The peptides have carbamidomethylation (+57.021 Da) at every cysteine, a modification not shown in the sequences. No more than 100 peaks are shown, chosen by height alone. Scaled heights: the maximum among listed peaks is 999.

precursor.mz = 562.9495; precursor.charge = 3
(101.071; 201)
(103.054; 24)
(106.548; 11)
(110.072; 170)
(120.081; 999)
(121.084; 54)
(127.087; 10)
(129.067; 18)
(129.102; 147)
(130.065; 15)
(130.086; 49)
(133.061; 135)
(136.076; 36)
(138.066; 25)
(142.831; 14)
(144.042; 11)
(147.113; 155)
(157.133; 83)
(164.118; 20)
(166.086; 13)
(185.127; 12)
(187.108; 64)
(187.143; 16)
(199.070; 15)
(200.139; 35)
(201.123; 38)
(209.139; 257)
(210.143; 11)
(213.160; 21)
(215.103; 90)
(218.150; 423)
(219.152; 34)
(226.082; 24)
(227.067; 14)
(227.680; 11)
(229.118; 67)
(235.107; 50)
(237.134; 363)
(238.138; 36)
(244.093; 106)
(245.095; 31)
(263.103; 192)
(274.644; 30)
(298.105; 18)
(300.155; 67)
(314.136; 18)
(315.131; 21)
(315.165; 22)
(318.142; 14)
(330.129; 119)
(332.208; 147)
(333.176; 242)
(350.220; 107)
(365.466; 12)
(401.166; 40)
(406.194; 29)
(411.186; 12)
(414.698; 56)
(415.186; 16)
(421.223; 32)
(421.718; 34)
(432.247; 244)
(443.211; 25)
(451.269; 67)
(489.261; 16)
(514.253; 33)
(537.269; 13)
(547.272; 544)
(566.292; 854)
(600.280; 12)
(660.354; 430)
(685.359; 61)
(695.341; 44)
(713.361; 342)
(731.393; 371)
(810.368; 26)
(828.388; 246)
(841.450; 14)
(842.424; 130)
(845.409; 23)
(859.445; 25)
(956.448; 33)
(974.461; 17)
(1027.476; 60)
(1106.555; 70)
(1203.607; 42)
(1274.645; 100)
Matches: {"HVLTDFDQAIDVDAK": "confident"}
Mods: none; Theoretical neutral mass: 1685.8261 Da; Precursor mass error: +0.4 ppm; Explained intensity: 89%; Bonds covered: 13 of 14; Taxon: Danio rerio; Precursor neutral mass: 1685.827 Da; Order not fixed by the main ion series: H1-V2
Annotated peaks: 101.071 imm Q, 110.072 imm H, 120.081 imm F, 121.084 imm F iso1, 129.102 y1-18, 130.086 y1-17, 147.113 y1, 157.133 AI-28 internal, 185.127 AI internal, 187.108 DV-28 internal, 200.139 y2-18, 201.123 y2-17, 209.139 a2, 210.143 a2 iso1, 213.160 VL internal, 215.103 DV internal, 218.150 y2, 219.152 y2 iso1, 229.118 ID internal, 235.107 DF-28 internal, 237.134 b2, 238.138 b2 iso1, 244.093 DQ internal, 245.095 DQ internal iso1, 263.103 DF internal, 274.644 b5-18^2, 300.155 AID internal, 315.131 DQA internal, 315.165 y3-18, 330.129 DVD internal, 332.208 b3-18, 333.176 y3, 350.220 b3, 401.166 DVDA internal, 414.698 b7^2, 421.223 y8-18^2, 421.718 y8-17^2, 432.247 y4, 443.211 IDVD internal, 451.269 b4, 547.272 y5, 566.292 b5, 660.354 y6, 713.361 b6, 731.393 y7, 828.388 b7, 842.424 y8-17, 859.445 y8, 956.448 b8, 1027.476 b9

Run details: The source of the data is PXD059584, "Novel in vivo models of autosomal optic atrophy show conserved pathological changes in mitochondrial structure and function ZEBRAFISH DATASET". Sampled organism(s): Danio rerio. The study tests how loss of Opa1, the gene behind autosomal optic atrophy, affects mitochondrial proteins in vivo, using zebrafish opa1 crispant larvae. Heads of opa1 crispant and buffer-injected control larvae at about 123 hours post fertilisation were compared by label-free proteomics. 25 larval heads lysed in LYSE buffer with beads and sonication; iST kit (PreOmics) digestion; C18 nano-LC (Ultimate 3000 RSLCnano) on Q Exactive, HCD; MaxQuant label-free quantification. Conditions of this sample: material: larval heads. enzyme=trypsin. The mass spectrometer used for acquisition was Q Exactive. Fragment m/z values are singly charged equivalents where a charge could be assigned, and as recorded otherwise.